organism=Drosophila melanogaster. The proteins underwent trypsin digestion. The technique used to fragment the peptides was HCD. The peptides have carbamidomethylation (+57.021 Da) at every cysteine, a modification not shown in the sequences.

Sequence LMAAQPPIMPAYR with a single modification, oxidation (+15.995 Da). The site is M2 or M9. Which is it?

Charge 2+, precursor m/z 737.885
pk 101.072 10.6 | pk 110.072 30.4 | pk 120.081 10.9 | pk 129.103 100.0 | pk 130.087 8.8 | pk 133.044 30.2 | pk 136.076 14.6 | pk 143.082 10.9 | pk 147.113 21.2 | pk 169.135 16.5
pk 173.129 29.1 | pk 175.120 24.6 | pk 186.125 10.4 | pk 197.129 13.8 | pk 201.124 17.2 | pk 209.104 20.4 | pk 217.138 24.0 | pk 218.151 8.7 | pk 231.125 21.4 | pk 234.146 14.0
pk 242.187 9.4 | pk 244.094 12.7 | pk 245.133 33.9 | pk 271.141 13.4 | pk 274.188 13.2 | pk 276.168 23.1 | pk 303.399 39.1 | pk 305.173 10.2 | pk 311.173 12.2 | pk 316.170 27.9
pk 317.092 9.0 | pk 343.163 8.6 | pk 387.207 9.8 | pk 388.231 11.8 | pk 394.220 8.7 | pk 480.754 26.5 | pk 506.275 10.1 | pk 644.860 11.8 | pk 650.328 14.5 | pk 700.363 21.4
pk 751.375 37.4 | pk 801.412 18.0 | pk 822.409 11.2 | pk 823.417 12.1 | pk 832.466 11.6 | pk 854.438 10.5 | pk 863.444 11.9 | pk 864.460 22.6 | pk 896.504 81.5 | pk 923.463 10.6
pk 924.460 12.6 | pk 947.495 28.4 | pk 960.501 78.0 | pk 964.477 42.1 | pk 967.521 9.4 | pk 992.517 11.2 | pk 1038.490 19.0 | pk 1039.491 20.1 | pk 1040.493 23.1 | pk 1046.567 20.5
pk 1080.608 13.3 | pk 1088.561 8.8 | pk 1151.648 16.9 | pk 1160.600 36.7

The site that agrees with b2 at 245.133, b3 at 316.170 and y8 at 960.501 is M9 and not M2. Site: M9. Peptide: LMAAQPPIM[Oxidation]PAYR.

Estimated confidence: 99%
Identified fragments: Q immonium = 101.072; Y immonium = 136.076; y1 = 175.120; a2 = 217.138; b2 = 245.133; int. AAQ = 271.141; b3 = 316.170; b4 = 387.207; y8²⁺ = 480.754; y4 = 506.275; y7 = 863.444; y8-CH4SO = 896.504; y8 = 960.501; y9 = 1088.561